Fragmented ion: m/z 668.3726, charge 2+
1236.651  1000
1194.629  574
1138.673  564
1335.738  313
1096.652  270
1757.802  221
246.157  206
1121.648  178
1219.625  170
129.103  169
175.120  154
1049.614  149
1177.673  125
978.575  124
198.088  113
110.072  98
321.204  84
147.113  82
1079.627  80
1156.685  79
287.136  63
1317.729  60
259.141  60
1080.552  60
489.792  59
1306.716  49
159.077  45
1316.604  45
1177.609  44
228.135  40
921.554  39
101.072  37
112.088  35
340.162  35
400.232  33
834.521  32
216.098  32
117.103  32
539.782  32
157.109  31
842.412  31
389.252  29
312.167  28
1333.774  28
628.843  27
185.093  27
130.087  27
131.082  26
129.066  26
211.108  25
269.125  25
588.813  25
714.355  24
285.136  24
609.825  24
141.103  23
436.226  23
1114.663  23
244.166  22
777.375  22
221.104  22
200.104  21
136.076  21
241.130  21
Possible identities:
1. GTGAAGSFK[Carbamidomethyl]LNKK (confidence 70%)
2. another sequence or form (confidence 30%)
Assignments:
precursor: 1335.738
y1-H2O: 129.103
y9: 1049.614
y11: 1177.673
y8: 978.575
b3-H2O: 198.088
y1: 147.113
b4: 287.136
a4: 259.141
y8^2: 489.792
b2: 159.077
y7: 921.554
b5-H2O: 340.162
y6: 834.521
b3: 216.098
y3: 389.252
y1-NH3: 130.087
a2: 131.082
b4-H2O: 269.125

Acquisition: Source organism: Mus musculus. The protease used was trypsin. Spectra from Q Exactive HF. These are deconvoluted peaks, so an ion of higher charge, the precursor included, can appear at its 1+ m/z.